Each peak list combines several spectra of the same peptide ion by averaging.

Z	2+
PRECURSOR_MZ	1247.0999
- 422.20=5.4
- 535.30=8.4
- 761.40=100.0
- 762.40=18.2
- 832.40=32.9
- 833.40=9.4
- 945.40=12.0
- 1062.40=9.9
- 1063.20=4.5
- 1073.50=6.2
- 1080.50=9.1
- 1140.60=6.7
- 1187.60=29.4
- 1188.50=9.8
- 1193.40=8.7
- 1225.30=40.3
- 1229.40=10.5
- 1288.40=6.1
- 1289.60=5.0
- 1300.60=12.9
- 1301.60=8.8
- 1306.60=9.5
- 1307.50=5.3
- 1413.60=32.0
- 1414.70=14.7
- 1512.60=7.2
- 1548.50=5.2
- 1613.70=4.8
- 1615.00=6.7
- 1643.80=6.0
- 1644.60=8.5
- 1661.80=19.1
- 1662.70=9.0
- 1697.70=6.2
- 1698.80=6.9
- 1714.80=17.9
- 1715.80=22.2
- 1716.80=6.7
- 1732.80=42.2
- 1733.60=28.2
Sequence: DVSDGENYTVLLNQLAPELC[Carbamidomethyl]SR
Confidence: high, 99%
Mods: carbamidomethylation on C20
Elemental formula: C105H169N29O39S
Calculated monoisotopic mass: 2492.1853 Da
Explained intensity: 76%
From protein: Fimbrin (fim1, O59945)
Species: Schizosaccharomyces pombe
Peak labels:
- y3, 422.20
- y4, 535.30
- y6, 761.40
- y7, 832.40
- y8, 945.40
- y9, 1073.50
- y10, 1187.60
- y11, 1300.60
- y12, 1413.60
- b10, 1080.50
- b11, 1193.40
- b12, 1306.60
- b15, 1661.80
- b16, 1732.80
- b10-H2O, 1062.40
- b15-H2O, 1643.80
- b16-H2O, 1714.80
- b16-NH3, 1715.80
- y6 13C, 762.40
- y7 13C, 833.40
- y10 13C, 1188.50
- y11 13C, 1301.60
- b12 13C, 1307.50
- y12 13C, 1414.70
- b15 13C, 1662.70
- b16-NH3 13C, 1716.80

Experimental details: The sample comes from Schizosaccharomyces pombe. Fragmented by CID. Expect fragment mass errors of up to 0.5 m/z.